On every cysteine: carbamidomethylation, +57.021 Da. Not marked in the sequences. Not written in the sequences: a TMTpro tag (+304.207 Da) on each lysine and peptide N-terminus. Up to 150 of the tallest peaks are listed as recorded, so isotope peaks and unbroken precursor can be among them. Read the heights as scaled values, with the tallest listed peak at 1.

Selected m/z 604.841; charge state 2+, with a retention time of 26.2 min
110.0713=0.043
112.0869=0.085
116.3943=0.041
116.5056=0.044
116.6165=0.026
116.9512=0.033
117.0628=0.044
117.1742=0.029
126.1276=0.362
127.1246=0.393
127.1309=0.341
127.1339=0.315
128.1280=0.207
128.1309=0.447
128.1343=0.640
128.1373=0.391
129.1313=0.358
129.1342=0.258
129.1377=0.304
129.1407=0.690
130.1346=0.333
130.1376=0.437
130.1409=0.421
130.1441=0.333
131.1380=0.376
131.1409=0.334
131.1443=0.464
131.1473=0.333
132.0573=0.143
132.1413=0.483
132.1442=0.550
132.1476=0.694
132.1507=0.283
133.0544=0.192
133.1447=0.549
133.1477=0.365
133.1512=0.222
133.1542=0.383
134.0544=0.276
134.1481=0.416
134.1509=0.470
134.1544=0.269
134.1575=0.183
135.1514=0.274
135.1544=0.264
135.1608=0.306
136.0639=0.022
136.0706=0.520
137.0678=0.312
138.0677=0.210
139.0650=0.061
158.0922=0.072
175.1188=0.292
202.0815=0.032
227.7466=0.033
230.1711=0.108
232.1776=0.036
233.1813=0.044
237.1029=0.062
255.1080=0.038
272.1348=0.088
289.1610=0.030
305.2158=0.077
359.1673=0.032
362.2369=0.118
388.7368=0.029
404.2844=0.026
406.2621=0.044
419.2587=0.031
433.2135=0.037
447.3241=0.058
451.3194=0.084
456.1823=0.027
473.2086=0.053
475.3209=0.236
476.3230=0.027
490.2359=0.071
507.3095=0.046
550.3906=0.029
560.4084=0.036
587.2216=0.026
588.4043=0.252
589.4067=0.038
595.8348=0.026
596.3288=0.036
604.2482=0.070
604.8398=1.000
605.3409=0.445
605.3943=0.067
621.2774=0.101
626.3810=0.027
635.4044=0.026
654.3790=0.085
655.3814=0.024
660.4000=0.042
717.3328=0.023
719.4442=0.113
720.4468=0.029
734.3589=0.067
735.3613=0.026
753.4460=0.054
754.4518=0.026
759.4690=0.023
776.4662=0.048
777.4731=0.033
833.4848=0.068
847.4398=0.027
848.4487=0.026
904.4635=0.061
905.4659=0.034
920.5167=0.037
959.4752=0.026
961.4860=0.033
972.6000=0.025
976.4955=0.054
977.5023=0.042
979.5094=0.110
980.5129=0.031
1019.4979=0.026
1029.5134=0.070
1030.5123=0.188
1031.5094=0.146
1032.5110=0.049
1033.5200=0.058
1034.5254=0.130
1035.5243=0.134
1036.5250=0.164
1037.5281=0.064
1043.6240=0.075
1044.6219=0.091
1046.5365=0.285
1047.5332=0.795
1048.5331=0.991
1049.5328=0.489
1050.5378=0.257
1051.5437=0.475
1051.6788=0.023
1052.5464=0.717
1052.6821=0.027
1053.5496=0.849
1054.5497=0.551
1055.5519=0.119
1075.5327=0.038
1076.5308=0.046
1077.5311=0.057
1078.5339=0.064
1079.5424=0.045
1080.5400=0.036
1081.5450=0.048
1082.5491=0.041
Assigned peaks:
* 175.1188 = y1+ +R
* 289.1610 = y2+ +N
* 433.2135 = y4+ +GS
* 490.2359 = y5+ +G
* 621.2774 = y6+ +M
* 734.3589 = y7+ +I
* 847.4398 = y8+ +L
* 362.2369 = b1+ +G
* 475.3209 = b2+ +L
* 588.4043 = b3+ +I
* 719.4442 = b4+ +M
* 776.4662 = b5+ +G
* 833.4848 = b6+ +G
* 920.5167 = b7+ +S
* 158.0922 = y1-NH3+
* 272.1348 = y2-NH3+
* 359.1673 = y3-NH3+
* 473.2086 = y5-NH3+
* 717.3328 = y7-NH3+
* 447.3241 = a2+
* 560.4084 = a3+
* 595.8348 = parent-H2O++
* 596.3288 = parent-NH3++
* 604.8398 = parent++
* 112.0869 = Imm-R-NH3
* 305.2158 = whole tag
* 126.1276 = tag reporter
* 127.1246 = tag reporter
* 127.1309 = tag reporter
* 127.1339 = tag reporter
* 128.1280 = tag reporter
* 128.1309 = tag reporter
* 128.1343 = tag reporter
* 128.1373 = tag reporter
* 129.1313 = tag reporter
* 129.1342 = tag reporter
* 129.1377 = tag reporter
* 129.1407 = tag reporter
* 130.1346 = tag reporter
* 130.1376 = tag reporter
* 130.1409 = tag reporter
* 130.1441 = tag reporter
* 131.1380 = tag reporter
* 131.1409 = tag reporter
* 131.1443 = tag reporter
* 131.1473 = tag reporter
* 132.1413 = tag reporter
* 132.1442 = tag reporter
* 132.1476 = tag reporter
* 132.1507 = tag reporter
* 133.1447 = tag reporter
* 133.1477 = tag reporter
* 133.1512 = tag reporter
* 133.1542 = tag reporter
* 134.1481 = tag reporter
* 134.1509 = tag reporter
* 134.1544 = tag reporter
* 134.1575 = tag reporter
* 135.1514 = tag reporter
* 135.1544 = tag reporter
* 135.1608 = tag reporter
* 476.3230 = b2+ M+1
* 589.4067 = b3+ M+1
* 605.3409 = parent++ M+1
* 720.4468 = b4+ M+1
* 735.3613 = y7+ M+1
* 777.4731 = b5+ M+1
* 848.4487 = y8+ M+1
Match: GLIMGGSNR, probability 0.99
Molecular formula: C44[13C]7H90N14[15N]2O15S | Calculated mass: 1207.6668 Da | Matched intensity: 62% | Bond coverage: 8 of 8 | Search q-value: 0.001 | Precursor neutral mass: 1207.667 Da | Order taken from the database: none

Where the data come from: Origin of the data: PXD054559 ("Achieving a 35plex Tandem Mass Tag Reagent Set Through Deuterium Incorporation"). Sample species: Homo sapiens. Experimental condition: material: cells. Cleavage enzyme: trypsin. The fragments were produced by HCD.